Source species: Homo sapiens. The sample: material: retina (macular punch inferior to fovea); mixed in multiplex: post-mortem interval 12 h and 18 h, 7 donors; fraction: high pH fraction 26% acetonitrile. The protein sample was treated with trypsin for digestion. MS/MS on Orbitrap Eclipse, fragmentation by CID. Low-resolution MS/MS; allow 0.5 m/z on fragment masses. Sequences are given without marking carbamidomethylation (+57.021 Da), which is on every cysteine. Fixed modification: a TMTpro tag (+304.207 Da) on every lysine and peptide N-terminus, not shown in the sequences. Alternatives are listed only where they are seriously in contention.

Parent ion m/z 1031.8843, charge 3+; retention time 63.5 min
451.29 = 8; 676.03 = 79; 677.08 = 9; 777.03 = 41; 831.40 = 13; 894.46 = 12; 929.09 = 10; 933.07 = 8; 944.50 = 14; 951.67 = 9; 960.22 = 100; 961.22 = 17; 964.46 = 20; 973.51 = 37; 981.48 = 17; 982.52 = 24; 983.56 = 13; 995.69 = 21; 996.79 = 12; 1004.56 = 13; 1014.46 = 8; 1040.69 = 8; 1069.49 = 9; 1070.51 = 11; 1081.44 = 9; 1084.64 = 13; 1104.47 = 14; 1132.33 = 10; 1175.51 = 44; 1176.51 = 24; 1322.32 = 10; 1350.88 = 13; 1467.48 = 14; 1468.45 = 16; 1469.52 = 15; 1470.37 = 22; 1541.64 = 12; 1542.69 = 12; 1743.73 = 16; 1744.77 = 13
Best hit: YYAELCAPPGN[+0.9840]SDPEQLKK (0.90)
Modified residues: deamidation on N11 | Elemental formula: C120[13C]21H220N26[15N]6O42S | Monoisotopic mass: 3092.6310 Da | Bonds covered: 7 of 18 | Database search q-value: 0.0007 | Protein: Phosphopentomutase (PGM2, Q96G03) | Location: 568-586 | Measured neutral mass: 3092.631 Da
Peak labels:
451.29 = 8 (y1); 676.03 = 79 (y6^2); 677.08 = 9 (?); 777.03 = 41 (y8^2); 831.40 = 13 (b4); 894.46 = 12 (?); 929.09 = 10 (?); 933.07 = 8 (?); 944.50 = 14 (b5); 951.67 = 9 (?); 960.22 = 100 (y12^2); 961.22 = 17 (?); 964.46 = 20 (?); 973.51 = 37 (?); 981.48 = 17 (?); 982.52 = 24 (?); 983.56 = 13 (?); 995.69 = 21 (y13^2); 996.79 = 12 (?); 1004.56 = 13 (?); 1014.46 = 8 (?); 1040.69 = 8 (b16-H2O^2); 1069.49 = 9 (?); 1070.51 = 11 (?); 1081.44 = 9 (?); 1084.64 = 13 (?); 1104.47 = 14 (b6); 1132.33 = 10 (y15^2); 1175.51 = 44 (b7); 1176.51 = 24 (b7 iso1); 1322.32 = 10 (b18^2); 1350.88 = 13 (y6); 1467.48 = 14 (?); 1468.45 = 16 (?); 1469.52 = 15 (?); 1470.37 = 22 (?); 1541.64 = 12 (b11); 1542.69 = 12 (b11 iso1); 1743.73 = 16 (b13); 1744.77 = 13 (b13 iso1)